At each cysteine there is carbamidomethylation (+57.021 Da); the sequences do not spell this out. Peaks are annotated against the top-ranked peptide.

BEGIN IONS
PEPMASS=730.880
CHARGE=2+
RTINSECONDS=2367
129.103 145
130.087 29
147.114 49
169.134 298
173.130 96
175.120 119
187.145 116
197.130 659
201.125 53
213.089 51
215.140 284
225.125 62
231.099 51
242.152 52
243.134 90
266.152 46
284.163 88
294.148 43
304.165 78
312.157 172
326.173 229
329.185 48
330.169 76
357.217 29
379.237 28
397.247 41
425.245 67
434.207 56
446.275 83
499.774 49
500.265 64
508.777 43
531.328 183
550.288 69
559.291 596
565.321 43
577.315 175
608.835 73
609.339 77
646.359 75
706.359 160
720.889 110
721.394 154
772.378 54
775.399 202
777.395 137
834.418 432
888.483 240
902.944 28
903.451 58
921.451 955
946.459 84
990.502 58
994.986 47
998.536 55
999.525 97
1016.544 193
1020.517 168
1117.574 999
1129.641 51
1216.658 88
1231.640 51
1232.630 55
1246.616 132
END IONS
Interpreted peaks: 175.12 (y1 +R), 446.28 (y4 +GTL), 577.32 (y5 +M), 706.36 (y6 +E), 777.40 (y7 +A), 834.42 (y8 +G), 921.45 (y9 +S), 1020.52 (y10 +V), 1117.57 (y11 +P), 559.29 (y11^2+), 1246.62 (y12 +E), 215.14 (b2 +IT), 550.29 (y11-H2O^2+), 197.13 (b2-H2O), 326.17 (b3-H2O), 187.15 (a2), 213.09 (internal TE-H2O), 231.10 (internal TE), 266.15 (internal PVS-H2O), 284.16 (internal PVS)
Likeliest peptide: ITEPVSGAEMGTLR
Match probability: 99%
Formula: C61H105N17O22S; Matched intensity: 60%; Cleavages seen: 10 of 13; Protein match: Cingulin (CGN, Q9P2M7); Position in protein: 23-36; Organism: Homo sapiens; Neutral mass: 1459.745 Da

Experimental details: The sample under study is from Homo sapiens. Tandem mass spectra were obtained by HCD.